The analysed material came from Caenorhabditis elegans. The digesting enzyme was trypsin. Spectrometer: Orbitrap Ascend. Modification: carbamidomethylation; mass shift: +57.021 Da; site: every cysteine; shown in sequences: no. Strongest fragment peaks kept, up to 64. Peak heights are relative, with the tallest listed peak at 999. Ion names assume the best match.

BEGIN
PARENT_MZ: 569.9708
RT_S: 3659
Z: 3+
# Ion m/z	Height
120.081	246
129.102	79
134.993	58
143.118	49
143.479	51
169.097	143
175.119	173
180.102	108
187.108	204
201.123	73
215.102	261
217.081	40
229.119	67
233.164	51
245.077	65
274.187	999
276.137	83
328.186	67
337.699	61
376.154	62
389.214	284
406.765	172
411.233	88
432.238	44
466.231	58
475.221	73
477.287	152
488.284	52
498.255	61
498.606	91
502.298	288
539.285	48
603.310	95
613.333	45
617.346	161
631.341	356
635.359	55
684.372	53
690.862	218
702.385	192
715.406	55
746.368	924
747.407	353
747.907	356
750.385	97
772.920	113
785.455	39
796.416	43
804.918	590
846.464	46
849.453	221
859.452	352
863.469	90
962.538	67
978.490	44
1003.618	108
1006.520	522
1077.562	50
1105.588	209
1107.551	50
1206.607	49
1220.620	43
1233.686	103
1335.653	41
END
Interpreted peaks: {"175.12": "y1 +R", "274.19": "y2 +V", "389.21": "y3 +D", "502.30": "y4 +I", "631.34": "y5 +E", "746.37": "y6 +D", "859.45": "y7 +L", "1006.52": "y8 +F", "1105.59": "y9 +V", "1233.69": "y10 +K", "617.35": "y10 2+", "690.86": "y11 2+ +M[Oxidation]", "747.41": "y12 2+ +L", "498.61": "y12 3+", "804.92": "y13 2+ +D", "215.10": "b2 +VD", "328.19": "b3 +L", "475.22": "b4 +M[Oxidation]", "702.39": "b6 +KV", "849.45": "b7 +F", "962.54": "b8 +L", "1077.56": "b9 +D", "539.29": "b9 2+", "1206.61": "b10 +E", "613.33": "y5-H2O", "715.41": "y12-CH4SO 2+", "772.92": "y13-CH4SO 2+", "684.37": "b6-H2O", "785.46": "b7-CH4SO", "187.11": "a2", "201.12": "internal-DL-CO", "217.08": "internal-DE-CO", "229.12": "internal-DL", "245.08": "internal-DE", "276.14": "internal-M[Oxidation]K", "376.15": "internal-DLM[Oxidation]", "120.08": "Imm-F", "747.91": "y12 2+ M+1"}
Potential peptides:
1) VDLM[Oxidation]KVFLDEIDVR (high, 99%)
PTMs: oxidation on M4 | Elemental formula: C76H126N18O24S | Monoisotopic mass: 1706.8913 Da | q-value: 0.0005 | From protein: Condensin complex subunit capg-1 (capg-1, G5EFJ4) | Protein positions: 126-139 | Organism: Caenorhabditis elegans | Order taken from the database: none